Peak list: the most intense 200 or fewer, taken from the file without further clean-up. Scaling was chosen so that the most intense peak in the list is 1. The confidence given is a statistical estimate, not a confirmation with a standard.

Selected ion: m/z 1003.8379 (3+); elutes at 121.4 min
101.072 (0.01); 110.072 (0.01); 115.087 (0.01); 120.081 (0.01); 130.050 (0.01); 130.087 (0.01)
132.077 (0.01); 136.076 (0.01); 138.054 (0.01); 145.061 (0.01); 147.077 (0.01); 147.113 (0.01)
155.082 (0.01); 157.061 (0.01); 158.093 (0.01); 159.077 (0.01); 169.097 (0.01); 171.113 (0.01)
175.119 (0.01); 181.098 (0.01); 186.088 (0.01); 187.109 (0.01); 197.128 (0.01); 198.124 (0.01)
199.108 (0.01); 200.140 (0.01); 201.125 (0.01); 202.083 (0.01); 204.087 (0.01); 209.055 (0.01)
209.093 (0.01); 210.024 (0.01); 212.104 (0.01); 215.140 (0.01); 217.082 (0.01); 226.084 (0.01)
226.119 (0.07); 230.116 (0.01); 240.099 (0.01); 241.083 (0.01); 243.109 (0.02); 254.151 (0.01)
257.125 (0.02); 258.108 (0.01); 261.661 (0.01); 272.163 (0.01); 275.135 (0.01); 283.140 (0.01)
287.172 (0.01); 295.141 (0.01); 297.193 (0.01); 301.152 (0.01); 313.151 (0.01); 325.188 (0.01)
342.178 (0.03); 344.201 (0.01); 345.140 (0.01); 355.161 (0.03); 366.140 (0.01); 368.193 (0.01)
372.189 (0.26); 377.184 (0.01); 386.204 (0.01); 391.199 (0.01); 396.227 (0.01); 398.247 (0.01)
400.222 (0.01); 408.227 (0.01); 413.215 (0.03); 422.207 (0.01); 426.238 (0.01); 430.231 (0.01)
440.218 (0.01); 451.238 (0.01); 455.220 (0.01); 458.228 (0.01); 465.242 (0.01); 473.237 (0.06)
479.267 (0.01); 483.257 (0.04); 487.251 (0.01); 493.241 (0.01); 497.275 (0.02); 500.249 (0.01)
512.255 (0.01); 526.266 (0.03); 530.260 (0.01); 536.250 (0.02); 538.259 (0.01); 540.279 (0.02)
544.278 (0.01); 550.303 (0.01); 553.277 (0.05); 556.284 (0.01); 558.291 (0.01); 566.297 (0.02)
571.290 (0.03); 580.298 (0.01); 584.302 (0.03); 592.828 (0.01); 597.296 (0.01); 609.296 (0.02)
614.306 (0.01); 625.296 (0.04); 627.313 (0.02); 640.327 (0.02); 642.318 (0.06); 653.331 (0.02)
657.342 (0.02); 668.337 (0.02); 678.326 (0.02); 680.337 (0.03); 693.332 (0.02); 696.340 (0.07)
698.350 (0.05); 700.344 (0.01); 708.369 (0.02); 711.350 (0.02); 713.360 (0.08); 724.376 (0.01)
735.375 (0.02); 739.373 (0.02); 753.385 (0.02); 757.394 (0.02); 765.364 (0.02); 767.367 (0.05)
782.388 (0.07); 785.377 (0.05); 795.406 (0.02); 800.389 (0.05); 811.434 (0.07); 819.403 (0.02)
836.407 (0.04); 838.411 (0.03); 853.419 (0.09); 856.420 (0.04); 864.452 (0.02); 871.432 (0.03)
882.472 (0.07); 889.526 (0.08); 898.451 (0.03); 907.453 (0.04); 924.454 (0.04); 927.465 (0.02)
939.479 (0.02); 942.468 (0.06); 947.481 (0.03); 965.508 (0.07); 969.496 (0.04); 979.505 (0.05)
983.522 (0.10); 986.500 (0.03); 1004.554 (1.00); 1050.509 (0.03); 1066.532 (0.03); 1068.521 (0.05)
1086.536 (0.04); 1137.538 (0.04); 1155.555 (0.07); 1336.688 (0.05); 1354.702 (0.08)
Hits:
* NQVASAAASAAGSSPGGLASPGASLASGGIATPQQ | 0.90
Molecular formula: C124H205N39O48; Calculated mass: 3008.4799 Da; Mass error: +4.0 ppm; Explained intensity: 39%; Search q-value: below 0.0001; From protein: Eukaryotic translation initiation factor 3 subunit M (BN1205_006590, B9PQ71)
Peak identities:
101.07 → immonium Q
130.05 → y1-17
145.06 → int. GS
147.08 → y1
155.08 → int. PG
159.08 → int. AS
171.11 → int. VA
181.10 → int. TP-18
198.12 → int. PQ-28
199.11 → int. TP
201.13 → int. SL
202.08 → int. SGG
212.10 → int. PGG
226.08 → b2-17
226.12 → int. PQ
230.12 → int. ASA
243.11 → b2
254.15 → int. LAS-18
257.13 → y2-18
258.11 → y2-17
272.16 → int. LAS
275.14 → y2
301.15 → int. ASAA
313.15 → int. ASPG
325.19 → int. PGGL
342.18 → b3
355.16 → y3-17
372.19 → y3
386.20 → int. QVAS
396.23 → int. PGGLA
413.22 → b4
426.24 → int. PGASL
455.22 → y4-18
473.24 → y4
483.26 → int. PGGLAS
497.28 → int. PGASLA
500.25 → b5
526.27 → y5-18
544.28 → y5
553.28 → b6-18
571.29 → b6
625.30 → b7-17
640.33 → y6-17
642.32 → b7
696.34 → b8-17
713.36 → b8
753.39 → y8-18
782.39 → b9-18
800.39 → b9
853.42 → b10-18
871.43 → b10
924.45 → b11-18
942.47 → b11
1068.52 → b13-18
1086.54 → b13
1155.56 → b14-18
1336.69 → y15-18
1354.70 → y15

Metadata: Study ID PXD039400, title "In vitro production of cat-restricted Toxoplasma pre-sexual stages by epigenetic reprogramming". Species in the dataset: Homo sapiens and Toxoplasma gondii RH. enzyme=trypsin. The mass spectrometer was Q Exactive HF.